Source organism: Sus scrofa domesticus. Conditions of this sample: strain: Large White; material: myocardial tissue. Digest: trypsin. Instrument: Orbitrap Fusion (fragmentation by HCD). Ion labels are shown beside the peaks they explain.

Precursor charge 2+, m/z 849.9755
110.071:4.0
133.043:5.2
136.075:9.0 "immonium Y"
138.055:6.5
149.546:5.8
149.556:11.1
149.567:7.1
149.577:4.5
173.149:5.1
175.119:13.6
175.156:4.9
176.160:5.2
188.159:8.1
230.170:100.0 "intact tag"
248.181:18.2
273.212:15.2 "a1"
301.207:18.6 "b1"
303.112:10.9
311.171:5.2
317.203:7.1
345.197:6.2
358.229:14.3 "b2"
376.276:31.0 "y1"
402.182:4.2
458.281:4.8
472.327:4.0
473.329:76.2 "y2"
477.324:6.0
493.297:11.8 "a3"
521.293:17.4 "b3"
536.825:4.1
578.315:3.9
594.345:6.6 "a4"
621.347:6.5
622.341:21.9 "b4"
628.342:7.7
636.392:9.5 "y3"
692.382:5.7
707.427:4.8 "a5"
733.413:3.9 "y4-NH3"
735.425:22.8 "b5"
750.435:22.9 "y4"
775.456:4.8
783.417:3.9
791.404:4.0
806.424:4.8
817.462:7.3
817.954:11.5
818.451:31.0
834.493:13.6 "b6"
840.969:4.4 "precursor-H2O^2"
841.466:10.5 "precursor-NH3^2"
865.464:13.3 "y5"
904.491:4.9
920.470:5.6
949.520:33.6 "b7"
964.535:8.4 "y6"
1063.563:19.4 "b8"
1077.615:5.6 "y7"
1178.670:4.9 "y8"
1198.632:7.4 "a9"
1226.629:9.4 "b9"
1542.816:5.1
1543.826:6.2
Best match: [TMT6plex]-AGYTLVDNYPK[TMT6plex] (prob. 99%)
Elemental formula: C73[13C]8H125N15[15N]2O22; Calculated monoisotopic mass: 1697.9394 Da; Precursor mass error: -1.7 ppm; Explained intensity: 66%; Bond coverage: 10 of 10; Residues the ladder does not order: none